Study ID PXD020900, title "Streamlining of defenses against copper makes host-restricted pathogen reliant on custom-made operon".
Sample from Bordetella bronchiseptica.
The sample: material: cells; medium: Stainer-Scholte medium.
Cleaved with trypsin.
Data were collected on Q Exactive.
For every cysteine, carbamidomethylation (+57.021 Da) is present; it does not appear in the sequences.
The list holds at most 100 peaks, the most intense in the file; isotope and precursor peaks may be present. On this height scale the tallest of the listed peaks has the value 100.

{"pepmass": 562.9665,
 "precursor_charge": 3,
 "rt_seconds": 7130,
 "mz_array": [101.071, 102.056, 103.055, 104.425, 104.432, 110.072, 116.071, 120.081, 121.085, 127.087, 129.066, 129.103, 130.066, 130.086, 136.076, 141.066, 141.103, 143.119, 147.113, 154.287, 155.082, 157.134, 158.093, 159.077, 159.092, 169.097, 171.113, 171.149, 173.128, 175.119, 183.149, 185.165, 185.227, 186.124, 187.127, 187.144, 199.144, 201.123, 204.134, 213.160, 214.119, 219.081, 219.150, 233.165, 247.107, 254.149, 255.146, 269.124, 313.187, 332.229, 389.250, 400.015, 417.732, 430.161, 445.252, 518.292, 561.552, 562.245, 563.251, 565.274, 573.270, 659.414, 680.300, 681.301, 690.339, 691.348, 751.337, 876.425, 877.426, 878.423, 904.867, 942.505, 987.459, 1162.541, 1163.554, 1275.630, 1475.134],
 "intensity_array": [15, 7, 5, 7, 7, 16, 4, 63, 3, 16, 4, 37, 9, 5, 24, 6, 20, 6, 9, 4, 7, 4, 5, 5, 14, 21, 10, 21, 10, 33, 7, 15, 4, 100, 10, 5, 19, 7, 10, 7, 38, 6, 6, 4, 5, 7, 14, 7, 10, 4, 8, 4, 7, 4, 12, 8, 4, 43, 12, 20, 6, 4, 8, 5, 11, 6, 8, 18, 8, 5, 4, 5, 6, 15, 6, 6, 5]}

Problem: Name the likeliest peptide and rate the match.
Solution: {"NVVVIGTQWGDEGKGK": "confident"}

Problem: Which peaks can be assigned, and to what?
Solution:
186.12 → a_2+
214.12 → b_2+
129.10 → y_1-H2O+
876.43 → y_8+
101.07 → imm(Q)
1162.54 → y_11+
159.09 → imm(W)
690.34 → y_7+
313.19 → b_3+
204.13 → y_2+
187.13 → a_2+ 13C
147.11 → y_1+
518.29 → y_5+
389.25 → y_4+
877.43 → y_8+ 13C
102.06 → imm(E)
1275.63 → y_12+
691.35 → y_7+ 13C
987.46 → y_9-NH3+
1163.55 → y_11+ 13C
573.27 → y_11-NH3++
130.09 → y_1-NH3+
878.42 → y_8+ 13C2
332.23 → y_3+

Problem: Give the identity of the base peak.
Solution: What appears at m/z 186.124 is a_2+, namely the first 2 residues (NV), charge 1+, minus CO.

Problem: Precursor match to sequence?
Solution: Taking 562.9652 as the calculated m/z, the error equals +2.4 ppm.

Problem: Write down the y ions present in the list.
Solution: y1, y2, y3, y4, y5, y7, y8, y11 and y12.

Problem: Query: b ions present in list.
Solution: b2 and b3.